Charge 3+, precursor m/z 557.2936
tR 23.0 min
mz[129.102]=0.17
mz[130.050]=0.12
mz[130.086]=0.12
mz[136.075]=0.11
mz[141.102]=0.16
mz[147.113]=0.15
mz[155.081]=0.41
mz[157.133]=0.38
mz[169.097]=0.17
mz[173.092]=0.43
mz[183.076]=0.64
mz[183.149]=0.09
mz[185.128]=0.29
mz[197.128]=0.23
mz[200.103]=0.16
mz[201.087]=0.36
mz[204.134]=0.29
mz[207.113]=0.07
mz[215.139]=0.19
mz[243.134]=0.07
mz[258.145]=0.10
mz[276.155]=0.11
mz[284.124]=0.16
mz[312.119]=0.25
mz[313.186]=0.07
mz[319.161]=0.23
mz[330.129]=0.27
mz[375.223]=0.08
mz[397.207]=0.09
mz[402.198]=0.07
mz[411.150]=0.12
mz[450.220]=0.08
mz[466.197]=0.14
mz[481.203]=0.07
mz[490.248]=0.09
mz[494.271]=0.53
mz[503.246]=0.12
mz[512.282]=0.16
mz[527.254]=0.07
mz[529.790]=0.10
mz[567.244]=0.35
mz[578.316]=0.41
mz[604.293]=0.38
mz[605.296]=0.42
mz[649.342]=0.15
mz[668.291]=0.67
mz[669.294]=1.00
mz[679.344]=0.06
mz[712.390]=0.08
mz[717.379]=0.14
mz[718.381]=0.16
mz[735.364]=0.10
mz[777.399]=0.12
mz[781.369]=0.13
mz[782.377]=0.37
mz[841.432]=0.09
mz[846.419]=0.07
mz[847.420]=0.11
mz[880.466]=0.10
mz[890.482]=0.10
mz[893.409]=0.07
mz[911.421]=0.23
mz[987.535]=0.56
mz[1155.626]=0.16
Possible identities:
  LAQSDPAPLQHHVEK | firm, 99%
Formula: C73H116N22O23; Monoisotopic mass: 1668.8584 Da; Intensity explained: 30%; Cleavages seen: 12 of 14; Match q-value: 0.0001; Protein: Transketolase (TKT, A0A671VZ43); Location: 187-201
Ions assigned:
  147.113 y_1+
  276.155 y_2+
  375.223 y_3+
  512.282 y_4+
  649.342 y_5+
  777.399 y_6+
  890.482 y_7+
  987.535 y_8+
  494.271 y_8++
  529.790 y_9++
  1155.626 y_10+
  578.316 y_10++
  679.344 y_12++
  185.128 b_2+
  313.186 b_3+
  129.102 y_1-H2O+
  130.086 y_1-NH3+
  258.145 y_2-H2O+
  157.133 a_2+
  284.124 int DPA
  712.390 int PLQHHV
Looks chimeric with: EAEITTM[Oxidation]DGK, charge 2, m/z 555.75; its peaks: b_2+ 201.087, y_2+ 204.134, y_3+ 319.161, b_3+ 330.129, y_4+ 466.197, y_5+ 567.244, y_6+ 668.291

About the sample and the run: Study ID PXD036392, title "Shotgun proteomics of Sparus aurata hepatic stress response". The sample analysed here came from Sparus aurata. Recorded for this sample: material: liver; trial: net handling; time: 45 days. The proteins underwent trypsin digestion. The mass spectrometer was Q Exactive.